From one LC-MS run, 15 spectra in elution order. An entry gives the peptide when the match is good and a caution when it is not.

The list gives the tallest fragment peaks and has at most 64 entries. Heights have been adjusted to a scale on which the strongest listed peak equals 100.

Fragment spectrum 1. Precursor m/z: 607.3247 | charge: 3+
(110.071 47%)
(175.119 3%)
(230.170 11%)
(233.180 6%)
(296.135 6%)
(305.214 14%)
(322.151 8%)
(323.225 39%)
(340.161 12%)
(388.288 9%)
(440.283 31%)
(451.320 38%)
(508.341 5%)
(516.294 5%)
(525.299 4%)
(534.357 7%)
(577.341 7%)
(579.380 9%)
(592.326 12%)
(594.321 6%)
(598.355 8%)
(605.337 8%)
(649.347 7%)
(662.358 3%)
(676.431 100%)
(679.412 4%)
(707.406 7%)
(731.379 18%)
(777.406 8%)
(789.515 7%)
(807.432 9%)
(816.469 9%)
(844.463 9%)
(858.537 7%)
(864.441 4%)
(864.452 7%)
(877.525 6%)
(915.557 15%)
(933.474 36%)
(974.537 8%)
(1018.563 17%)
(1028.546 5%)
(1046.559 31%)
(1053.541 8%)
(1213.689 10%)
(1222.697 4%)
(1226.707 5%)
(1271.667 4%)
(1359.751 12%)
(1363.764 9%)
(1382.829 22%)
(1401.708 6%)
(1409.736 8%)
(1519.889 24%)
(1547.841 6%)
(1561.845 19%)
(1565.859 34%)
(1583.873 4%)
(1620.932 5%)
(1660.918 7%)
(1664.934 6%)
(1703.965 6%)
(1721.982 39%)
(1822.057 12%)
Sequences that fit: no peptide assigned

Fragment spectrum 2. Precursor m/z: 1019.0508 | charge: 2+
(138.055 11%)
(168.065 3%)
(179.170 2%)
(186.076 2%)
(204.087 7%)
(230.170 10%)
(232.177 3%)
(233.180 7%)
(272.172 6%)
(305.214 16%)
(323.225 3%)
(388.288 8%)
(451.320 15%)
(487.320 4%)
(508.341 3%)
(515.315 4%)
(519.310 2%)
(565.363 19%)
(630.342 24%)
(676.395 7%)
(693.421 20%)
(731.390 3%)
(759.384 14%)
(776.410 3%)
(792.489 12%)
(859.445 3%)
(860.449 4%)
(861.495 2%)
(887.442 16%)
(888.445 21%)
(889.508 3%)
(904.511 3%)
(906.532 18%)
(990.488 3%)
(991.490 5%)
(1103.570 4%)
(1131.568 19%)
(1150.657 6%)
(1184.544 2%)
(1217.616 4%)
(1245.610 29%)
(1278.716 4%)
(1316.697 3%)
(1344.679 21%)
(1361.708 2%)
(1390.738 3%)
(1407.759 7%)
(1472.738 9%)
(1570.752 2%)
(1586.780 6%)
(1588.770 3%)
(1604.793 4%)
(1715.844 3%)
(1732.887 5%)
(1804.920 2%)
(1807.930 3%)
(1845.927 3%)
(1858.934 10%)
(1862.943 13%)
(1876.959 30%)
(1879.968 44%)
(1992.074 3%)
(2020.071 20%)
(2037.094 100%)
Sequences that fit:
1. (tmtpro)-E(-h2o)VDEQMLNVQNK(tmtpro), 75%
2. (tmtpro)-EVD(-h2o)EQMLNVQNK(tmtpro), 15%
The fragments leave the site open.
Assigned peaks (best match): 451.320 (y1), 565.363 (y2), 693.421 (y3), 792.489 (y4), 906.532 (y5), 1150.657 (y7), 1278.716 (y8), 1407.759 (y9), 515.315 (b2), 630.342 (b3), 759.384 (b4), 887.442 (b5), 1131.568 (b7), 1245.610 (b8), 1344.679 (b9), 1472.738 (b10), 1586.780 (b11), 676.395 (y3-NH3), 889.508 (y5-NH3), 1390.738 (y9-NH3), 487.320 (a2), 731.390 (a4), 859.445 (a5), 1103.570 (a7), 1217.616 (a8), 2037.094 (parent), 305.214 (whole tag)

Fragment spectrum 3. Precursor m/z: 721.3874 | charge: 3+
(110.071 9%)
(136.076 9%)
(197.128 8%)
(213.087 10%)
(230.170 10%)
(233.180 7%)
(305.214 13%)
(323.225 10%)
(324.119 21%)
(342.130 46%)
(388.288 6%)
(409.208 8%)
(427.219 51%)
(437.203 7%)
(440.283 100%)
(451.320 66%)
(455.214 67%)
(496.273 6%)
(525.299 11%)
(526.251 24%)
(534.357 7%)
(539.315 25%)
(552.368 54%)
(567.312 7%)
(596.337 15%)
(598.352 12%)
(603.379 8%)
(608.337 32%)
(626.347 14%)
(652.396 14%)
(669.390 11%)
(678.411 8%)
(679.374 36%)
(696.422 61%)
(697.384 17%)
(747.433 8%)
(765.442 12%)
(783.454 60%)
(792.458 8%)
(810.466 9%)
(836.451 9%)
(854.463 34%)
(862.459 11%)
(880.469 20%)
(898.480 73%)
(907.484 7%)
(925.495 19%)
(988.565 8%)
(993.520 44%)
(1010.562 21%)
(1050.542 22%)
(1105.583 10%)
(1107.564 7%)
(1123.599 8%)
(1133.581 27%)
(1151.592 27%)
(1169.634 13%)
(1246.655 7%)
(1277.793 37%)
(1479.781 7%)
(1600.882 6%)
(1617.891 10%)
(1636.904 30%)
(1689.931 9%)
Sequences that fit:
1. (tmtpro)-Q(-nh3)TEIAYGTLDSGSTK(tmtpro), 65%
Assigned peaks: 451.320 (y1), 552.368 (y2), 696.422 (y4), 783.454 (y5), 898.480 (y6), 1169.634 (y9), 993.520 (b6), 1050.542 (b7), 1151.592 (b8), 534.357 (y2-H2O), 678.411 (y4-H2O), 765.442 (y5-H2O), 880.469 (y6-H2O), 1133.581 (b8-H2O), 1246.655 (b9-H2O), 1123.599 (a8), 136.076 (immonium Y), 305.214 (whole tag)

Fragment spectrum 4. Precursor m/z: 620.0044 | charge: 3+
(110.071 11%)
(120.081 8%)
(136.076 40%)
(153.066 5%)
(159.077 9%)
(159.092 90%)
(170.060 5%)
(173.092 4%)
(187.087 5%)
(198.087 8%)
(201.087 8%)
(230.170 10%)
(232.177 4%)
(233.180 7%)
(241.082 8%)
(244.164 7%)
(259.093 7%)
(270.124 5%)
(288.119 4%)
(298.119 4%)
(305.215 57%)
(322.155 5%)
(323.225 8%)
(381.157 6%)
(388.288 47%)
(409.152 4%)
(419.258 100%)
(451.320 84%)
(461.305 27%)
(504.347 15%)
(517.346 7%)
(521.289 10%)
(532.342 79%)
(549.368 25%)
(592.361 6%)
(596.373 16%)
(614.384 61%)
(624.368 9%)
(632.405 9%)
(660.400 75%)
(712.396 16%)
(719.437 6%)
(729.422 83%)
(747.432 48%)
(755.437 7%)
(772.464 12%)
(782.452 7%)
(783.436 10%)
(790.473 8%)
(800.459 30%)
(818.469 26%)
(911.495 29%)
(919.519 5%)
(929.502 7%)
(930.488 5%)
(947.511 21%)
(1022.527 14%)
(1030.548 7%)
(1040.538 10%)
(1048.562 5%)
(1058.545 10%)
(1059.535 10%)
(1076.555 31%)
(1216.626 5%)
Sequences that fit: unassigned

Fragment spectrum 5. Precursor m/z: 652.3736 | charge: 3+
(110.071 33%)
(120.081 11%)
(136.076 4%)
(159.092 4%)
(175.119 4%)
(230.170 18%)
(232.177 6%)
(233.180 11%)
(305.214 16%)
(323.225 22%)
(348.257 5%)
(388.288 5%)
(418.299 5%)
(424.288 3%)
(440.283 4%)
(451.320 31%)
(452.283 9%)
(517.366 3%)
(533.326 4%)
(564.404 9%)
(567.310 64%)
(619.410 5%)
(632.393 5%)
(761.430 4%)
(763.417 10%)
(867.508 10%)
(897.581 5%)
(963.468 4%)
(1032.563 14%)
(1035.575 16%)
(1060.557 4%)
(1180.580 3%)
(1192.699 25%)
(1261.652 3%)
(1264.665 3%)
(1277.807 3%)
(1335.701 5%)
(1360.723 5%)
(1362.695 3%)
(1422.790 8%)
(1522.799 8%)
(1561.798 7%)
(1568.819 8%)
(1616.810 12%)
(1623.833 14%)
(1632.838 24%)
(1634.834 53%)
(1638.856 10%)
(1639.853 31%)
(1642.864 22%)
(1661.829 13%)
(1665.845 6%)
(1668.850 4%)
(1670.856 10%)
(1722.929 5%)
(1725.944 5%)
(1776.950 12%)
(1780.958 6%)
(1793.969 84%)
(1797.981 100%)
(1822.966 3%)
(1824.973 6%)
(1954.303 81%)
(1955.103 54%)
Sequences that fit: unidentified

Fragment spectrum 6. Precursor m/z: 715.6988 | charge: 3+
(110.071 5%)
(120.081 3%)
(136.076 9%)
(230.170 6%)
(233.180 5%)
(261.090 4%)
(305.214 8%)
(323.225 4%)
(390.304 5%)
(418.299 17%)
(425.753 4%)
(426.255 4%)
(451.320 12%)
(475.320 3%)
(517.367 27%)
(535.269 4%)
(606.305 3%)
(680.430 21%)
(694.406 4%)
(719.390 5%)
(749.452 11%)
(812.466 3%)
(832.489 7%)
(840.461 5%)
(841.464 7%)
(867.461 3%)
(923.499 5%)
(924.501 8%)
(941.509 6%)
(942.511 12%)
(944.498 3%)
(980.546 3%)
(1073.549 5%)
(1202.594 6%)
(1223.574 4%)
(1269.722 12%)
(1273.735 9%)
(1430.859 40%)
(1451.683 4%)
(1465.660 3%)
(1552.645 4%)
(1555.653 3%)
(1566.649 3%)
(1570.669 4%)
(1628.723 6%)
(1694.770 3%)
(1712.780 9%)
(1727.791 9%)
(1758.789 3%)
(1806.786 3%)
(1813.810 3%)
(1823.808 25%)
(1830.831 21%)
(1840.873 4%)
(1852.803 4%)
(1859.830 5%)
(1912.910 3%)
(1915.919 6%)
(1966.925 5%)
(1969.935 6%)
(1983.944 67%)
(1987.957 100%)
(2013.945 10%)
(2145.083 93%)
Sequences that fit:
1. (tmtpro)-IVYC(cam)TMEVEGGEK(tmtpro) plus a sodium ion in place of a proton (+21.982 Da), site not determined, 90%
Assigned peaks: 451.320 (y1), 694.406 (y4), 1073.549 (y7), 1465.660 (y10), 1628.723 (y11), 1727.791 (y12), 418.299 (b1), 517.367 (b2), 680.430 (b3), 840.461 (b4), 941.509 (b5), 1223.574 (b7), 1451.683 (b9), 1694.770 (b12), 923.499 (b5-H2O), 390.304 (a1), 812.466 (a4), 2145.083 (parent), 136.076 (immonium Y), 305.214 (whole tag)

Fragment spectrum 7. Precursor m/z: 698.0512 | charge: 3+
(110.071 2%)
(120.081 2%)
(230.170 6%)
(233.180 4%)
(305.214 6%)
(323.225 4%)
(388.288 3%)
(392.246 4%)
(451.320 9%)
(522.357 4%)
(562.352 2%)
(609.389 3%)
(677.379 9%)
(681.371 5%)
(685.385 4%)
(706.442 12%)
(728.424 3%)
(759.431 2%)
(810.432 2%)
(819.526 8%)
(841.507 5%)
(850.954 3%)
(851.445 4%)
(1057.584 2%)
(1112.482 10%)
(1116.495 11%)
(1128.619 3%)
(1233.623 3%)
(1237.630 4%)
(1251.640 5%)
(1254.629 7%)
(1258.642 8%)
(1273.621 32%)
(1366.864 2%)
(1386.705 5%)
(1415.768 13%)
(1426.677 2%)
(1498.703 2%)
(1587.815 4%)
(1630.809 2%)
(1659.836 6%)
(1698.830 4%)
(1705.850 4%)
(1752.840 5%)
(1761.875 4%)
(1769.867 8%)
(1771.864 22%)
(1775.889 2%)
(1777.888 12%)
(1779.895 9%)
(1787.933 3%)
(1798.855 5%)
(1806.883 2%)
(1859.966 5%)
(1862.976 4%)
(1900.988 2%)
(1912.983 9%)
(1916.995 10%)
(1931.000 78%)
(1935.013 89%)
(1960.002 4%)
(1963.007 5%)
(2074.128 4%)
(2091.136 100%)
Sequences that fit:
1. (tmtpro)-SLGDSSLATDLPSAK(tmtpro) with a sodium ion in place of a proton (+21.982 Da); the site is not settled, 90%
Assigned peaks: 451.320 (y1), 522.357 (y2), 609.389 (y3), 706.442 (y4), 819.526 (y5), 1057.584 (y7), 1128.619 (y8), 1415.768 (y11), 1587.815 (y13), 850.954 (y14++), 392.246 (b1), 562.352 (b3), 677.379 (b4), 851.445 (b6), 1273.621 (b10), 1386.705 (b11), 305.214 (whole tag)

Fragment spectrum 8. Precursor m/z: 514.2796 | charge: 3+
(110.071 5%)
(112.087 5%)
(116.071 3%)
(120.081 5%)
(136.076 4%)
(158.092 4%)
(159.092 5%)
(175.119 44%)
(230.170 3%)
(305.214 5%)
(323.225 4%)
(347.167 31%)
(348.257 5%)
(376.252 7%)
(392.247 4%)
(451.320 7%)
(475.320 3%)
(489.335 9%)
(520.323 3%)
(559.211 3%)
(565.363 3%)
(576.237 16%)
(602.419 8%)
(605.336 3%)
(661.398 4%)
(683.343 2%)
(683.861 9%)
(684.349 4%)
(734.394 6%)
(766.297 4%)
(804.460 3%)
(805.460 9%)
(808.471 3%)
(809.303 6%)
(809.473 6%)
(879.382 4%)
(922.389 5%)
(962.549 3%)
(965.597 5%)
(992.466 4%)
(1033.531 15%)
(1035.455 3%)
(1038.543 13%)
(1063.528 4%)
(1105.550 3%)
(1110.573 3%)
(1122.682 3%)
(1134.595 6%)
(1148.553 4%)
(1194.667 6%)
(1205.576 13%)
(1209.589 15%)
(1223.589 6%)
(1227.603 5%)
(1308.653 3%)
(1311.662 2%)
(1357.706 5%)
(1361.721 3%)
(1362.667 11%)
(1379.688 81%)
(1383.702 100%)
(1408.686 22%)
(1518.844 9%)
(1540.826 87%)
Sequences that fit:
1. (tmtpro)-AILILDNDGDR, carrying a sodium ion in place of a proton (+21.982 Da) at an undetermined site, 90%
Assigned peaks: 175.119 (y1), 347.167 (y3), 576.237 (y5), 376.252 (b1), 489.335 (b2), 602.419 (b3), 965.597 (b6), 1194.667 (b8), 158.092 (y1-NH3), 559.211 (y5-NH3), 809.303 (y7-NH3), 922.389 (y8-NH3), 1148.553 (y10-NH3), 348.257 (a1), 1540.826 (parent), 112.087 (immonium R-NH3), 305.214 (whole tag)

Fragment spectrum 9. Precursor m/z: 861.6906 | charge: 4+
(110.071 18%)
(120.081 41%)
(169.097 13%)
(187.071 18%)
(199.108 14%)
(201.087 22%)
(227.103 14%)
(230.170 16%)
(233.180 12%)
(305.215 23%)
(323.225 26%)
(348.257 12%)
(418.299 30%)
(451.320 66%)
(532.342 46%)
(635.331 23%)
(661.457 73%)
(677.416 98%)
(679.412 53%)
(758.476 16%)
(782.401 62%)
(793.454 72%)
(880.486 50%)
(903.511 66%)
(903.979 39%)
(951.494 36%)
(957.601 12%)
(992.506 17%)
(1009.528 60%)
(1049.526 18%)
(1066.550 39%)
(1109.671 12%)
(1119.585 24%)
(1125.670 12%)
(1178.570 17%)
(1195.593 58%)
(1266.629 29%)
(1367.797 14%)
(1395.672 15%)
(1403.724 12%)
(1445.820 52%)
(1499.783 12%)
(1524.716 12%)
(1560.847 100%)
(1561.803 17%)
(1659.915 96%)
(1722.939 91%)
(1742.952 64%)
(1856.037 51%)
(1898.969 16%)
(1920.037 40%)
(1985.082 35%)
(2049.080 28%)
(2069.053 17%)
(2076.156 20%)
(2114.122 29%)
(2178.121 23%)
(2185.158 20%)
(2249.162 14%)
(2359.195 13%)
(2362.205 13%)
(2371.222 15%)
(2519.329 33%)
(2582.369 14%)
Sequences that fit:
1. (tmtpro)-LNFNSEGEAEELM(ox)VDNW(diox)RPAQPLK(tmtpro), 85%
Assigned peaks: 451.320 (y1), 661.457 (y3), 957.601 (y6), 1445.820 (y9), 1560.847 (y10), 1659.915 (y11), 903.979 (y12++), 1920.037 (y13), 2049.080 (y14), 2178.121 (y15), 2249.162 (y16), 418.299 (b1), 532.342 (b2), 679.412 (b3), 793.454 (b4), 880.486 (b5), 1009.528 (b6), 1066.550 (b7), 1195.593 (b8), 1266.629 (b9), 1395.672 (b10), 1524.716 (b11), 1742.952 (y12-CH4SO), 1856.037 (y13-CH4SO), 1985.082 (y14-CH4SO), 2114.122 (y15-CH4SO), 2185.158 (y16-CH4SO), 2371.222 (y18-CH4SO), 992.506 (b6-NH3), 1049.526 (b7-NH3), 1178.570 (b8-NH3), 169.097 (int(PA)), 187.071 (int(EG)), 201.087 (int(EA)), 120.081 (immonium F), 305.215 (whole tag)

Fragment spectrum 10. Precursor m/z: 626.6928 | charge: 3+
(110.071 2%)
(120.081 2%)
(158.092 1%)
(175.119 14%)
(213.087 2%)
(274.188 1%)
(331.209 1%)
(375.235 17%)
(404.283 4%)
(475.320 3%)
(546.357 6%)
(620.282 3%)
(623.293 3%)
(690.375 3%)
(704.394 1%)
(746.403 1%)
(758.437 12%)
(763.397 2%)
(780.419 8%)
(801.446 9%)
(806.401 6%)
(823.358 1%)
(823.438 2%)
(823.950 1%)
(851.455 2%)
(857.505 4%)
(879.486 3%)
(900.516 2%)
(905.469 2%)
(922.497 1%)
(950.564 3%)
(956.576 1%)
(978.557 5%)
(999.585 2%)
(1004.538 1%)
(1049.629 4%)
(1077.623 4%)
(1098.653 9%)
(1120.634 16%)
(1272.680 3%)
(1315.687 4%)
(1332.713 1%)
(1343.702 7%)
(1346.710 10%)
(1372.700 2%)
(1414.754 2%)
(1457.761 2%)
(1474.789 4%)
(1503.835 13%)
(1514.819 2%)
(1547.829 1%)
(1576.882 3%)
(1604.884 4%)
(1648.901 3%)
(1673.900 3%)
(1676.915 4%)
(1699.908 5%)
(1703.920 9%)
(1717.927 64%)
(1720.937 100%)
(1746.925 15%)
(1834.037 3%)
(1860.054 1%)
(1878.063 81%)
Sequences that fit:
1. (tmtpro)-VAAPDVVVPTLDTVR, carrying a sodium ion in place of a proton (+21.982 Da) at an undetermined site, 90%
Assigned peaks: 175.119 (y1), 274.188 (y2), 375.235 (y3), 704.394 (y6), 801.446 (y7), 900.516 (y8), 999.585 (y9), 1098.653 (y10), 1332.713 (y12), 1474.789 (y14), 404.283 (b1), 475.320 (b2), 546.357 (b3), 780.419 (b5), 879.486 (b6), 978.557 (b7), 1077.623 (b8), 1503.835 (b12), 1604.884 (b13), 158.092 (y1-NH3), 1315.687 (y12-NH3), 1457.761 (y14-NH3), 950.564 (a7), 1049.629 (a8), 1576.882 (a13), 1878.063 (parent)

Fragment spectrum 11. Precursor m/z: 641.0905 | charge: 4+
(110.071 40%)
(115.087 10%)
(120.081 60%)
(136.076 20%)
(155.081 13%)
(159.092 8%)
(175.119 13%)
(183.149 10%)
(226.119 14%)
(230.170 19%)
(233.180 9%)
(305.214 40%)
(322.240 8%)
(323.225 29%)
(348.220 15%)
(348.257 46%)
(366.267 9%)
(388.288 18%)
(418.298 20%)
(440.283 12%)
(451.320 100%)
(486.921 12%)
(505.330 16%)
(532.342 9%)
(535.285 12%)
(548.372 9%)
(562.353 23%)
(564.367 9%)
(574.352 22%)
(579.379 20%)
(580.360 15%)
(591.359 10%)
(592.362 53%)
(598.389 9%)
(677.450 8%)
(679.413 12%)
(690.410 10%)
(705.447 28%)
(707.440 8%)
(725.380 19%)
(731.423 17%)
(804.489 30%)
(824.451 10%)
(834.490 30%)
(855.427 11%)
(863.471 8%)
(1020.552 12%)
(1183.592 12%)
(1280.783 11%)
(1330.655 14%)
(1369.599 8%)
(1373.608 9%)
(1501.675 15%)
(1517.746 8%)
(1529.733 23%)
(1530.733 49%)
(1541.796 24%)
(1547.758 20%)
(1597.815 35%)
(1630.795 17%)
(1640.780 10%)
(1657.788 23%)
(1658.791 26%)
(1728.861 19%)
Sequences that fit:
1. (tmtpro)-LSSIEEGPLFDQVPQQK(tmtpro), carrying a calcium ion in place of two protons (+37.947 Da) at an undetermined site, 90%
Assigned peaks: 451.320 (y1), 579.379 (y2), 707.440 (y3), 804.489 (y4), 1541.796 (y10), 418.298 (b1), 505.330 (b2), 592.362 (b3), 705.447 (b4), 834.490 (b5), 1020.552 (b7), 1530.733 (b11), 1658.791 (b12), 562.353 (y2-NH3), 690.410 (y3-NH3), 855.427 (y12-H2O++), 574.352 (b3-H2O), 1640.780 (b12-H2O), 564.367 (a3), 677.450 (a4), 1630.795 (a12), 155.081 (int(GP)), 226.119 (int(PQ)), 120.081 (immonium F), 305.214 (whole tag)

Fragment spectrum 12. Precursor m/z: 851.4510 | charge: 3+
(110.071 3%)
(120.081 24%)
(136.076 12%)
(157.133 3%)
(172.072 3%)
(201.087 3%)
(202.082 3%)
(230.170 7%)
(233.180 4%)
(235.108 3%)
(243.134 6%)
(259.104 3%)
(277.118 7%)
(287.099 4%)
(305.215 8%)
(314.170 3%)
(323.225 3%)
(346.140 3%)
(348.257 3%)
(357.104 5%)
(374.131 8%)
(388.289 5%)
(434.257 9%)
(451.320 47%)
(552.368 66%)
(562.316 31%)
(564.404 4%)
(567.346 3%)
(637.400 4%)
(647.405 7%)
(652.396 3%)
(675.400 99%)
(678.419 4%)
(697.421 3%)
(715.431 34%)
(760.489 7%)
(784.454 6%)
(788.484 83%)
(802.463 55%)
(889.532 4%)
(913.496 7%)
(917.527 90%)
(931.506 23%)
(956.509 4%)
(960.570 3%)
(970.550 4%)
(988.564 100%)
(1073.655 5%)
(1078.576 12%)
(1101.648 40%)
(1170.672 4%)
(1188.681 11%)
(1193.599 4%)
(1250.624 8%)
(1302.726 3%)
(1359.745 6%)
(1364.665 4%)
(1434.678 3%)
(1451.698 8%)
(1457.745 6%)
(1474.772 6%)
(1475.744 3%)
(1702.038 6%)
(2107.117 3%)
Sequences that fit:
1. (tmtpro)-EQLIEAISNGDFESYTK(tmtpro), 99%
Assigned peaks: 451.320 (y1), 552.368 (y2), 715.431 (y3), 802.463 (y4), 931.506 (y5), 1078.576 (y6), 1193.599 (y7), 1250.624 (y8), 1364.665 (y9), 1451.698 (y10), 434.257 (b1), 562.316 (b2), 675.400 (b3), 788.484 (b4), 917.527 (b5), 988.564 (b6), 1101.648 (b7), 1188.681 (b8), 1302.726 (b9), 1359.745 (b10), 1474.772 (b11), 697.421 (y3-H2O), 784.454 (y4-H2O), 913.496 (y5-H2O), 1434.678 (y10-NH3), 970.550 (b6-H2O), 1170.672 (b8-H2O), 1457.745 (b11-NH3), 647.405 (a3), 760.489 (a4), 889.532 (a5), 960.570 (a6), 1073.655 (a7), 172.072 (int(NG)), 201.087 (int(EA)), 202.082 (int(SN)), 243.134 (int(IE)), 259.104 (int(SNG)), 277.118 (int(FE)), 287.099 (int(NGD)), 314.170 (int(IEA)), 374.131 (int(SNGD)), 120.081 (immonium F), 136.076 (immonium Y), 305.215 (whole tag)

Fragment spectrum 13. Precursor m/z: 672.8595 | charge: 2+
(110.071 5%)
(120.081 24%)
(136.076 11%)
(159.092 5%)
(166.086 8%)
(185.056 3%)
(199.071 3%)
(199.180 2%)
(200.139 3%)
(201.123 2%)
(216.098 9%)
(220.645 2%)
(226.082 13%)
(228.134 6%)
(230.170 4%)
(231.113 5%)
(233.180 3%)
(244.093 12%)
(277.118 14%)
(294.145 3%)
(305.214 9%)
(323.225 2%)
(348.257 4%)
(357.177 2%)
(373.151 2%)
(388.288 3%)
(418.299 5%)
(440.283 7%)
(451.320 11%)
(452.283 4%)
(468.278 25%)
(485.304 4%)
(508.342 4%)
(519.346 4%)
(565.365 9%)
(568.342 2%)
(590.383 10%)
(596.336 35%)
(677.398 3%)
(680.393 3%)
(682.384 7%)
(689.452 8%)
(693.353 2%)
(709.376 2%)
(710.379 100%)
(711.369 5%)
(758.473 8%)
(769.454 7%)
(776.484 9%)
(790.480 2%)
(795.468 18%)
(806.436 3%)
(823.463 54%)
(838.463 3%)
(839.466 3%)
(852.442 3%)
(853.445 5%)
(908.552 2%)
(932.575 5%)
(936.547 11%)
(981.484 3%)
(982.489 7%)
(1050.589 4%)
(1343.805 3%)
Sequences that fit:
1. (tmtpro)-YQNLLNEF, 99%
Assigned peaks: 166.086 (y1), 468.278 (b1), 596.336 (b2), 710.379 (b3), 823.463 (b4), 936.547 (b5), 1050.589 (b6), 277.118 (y2-H2O), 693.353 (b3-NH3), 806.436 (b4-NH3), 440.283 (a1), 568.342 (a2), 682.384 (a3), 795.468 (a4), 908.552 (a5), 200.139 (int(NL-CO)), 216.098 (int(NE-CO)), 226.082 (int(NE-H2O)), 228.134 (int(NL)), 244.093 (int(NE)), 357.177 (int(LNE)), 120.081 (immonium F), 136.076 (immonium Y), 305.214 (whole tag)

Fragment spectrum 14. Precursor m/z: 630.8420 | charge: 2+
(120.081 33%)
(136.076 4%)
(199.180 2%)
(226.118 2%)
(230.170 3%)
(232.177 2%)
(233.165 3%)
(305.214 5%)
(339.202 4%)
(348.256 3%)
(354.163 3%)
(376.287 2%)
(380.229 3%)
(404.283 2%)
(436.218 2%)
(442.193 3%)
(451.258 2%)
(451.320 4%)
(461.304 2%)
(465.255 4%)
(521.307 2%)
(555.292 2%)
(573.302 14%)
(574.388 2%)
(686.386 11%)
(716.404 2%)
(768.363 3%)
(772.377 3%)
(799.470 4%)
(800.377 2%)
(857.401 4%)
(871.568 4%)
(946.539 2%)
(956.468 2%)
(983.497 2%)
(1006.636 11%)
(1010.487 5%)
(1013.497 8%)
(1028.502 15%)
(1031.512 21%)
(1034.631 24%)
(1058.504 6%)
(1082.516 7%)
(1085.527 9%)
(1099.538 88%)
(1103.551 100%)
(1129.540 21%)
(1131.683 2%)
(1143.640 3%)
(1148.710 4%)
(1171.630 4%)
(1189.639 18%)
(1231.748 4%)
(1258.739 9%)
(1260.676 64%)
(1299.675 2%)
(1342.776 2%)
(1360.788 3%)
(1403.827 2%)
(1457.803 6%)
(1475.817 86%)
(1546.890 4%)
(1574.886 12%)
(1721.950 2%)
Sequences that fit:
1. (tmtpro)-VGLGFELEA with a sodium ion in place of a proton (+21.982 Da) (unlocalised), 40%
Assigned peaks: 354.163 (y3), 800.377 (y7), 857.401 (y8), 404.283 (b1), 461.304 (b2), 574.388 (b3), 1171.630 (b8), 376.287 (a1), 1143.640 (a8), 1260.676 (parent), 120.081 (immonium F), 305.214 (whole tag)

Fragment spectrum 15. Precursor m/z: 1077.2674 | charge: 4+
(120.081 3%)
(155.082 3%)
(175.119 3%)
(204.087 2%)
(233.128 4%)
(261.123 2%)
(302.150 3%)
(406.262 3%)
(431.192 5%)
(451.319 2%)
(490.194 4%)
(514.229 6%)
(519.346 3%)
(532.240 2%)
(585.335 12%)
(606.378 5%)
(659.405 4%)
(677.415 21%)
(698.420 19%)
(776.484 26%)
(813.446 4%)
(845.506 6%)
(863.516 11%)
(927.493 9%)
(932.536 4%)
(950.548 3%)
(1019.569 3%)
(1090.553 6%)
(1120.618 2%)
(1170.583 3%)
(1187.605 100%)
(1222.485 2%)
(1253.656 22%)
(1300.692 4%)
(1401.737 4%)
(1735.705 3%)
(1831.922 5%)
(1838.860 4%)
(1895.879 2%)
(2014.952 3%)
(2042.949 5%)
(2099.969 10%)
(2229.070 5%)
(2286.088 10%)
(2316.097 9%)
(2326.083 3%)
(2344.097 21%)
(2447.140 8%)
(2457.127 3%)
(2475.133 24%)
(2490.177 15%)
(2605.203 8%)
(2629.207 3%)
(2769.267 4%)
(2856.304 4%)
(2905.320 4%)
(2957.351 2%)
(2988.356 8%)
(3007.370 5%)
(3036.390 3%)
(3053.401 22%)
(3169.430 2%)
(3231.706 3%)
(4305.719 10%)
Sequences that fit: unassigned

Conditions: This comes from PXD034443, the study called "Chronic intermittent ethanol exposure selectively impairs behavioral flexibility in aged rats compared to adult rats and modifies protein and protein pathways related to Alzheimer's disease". Origin (species): Rattus norvegicus. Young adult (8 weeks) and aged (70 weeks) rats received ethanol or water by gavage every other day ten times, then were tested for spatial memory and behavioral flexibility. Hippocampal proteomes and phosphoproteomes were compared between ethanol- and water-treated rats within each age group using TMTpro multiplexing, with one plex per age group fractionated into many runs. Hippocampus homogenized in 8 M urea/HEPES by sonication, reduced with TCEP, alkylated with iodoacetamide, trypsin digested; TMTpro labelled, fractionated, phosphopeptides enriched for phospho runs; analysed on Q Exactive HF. The sample: material: hippocampus; time: aged (70 weeks old at start); tmt mix: ethanol gavage and water gavage rats; fraction: 1. Protein digestion was performed with trypsin. Recorded on Q Exactive HF.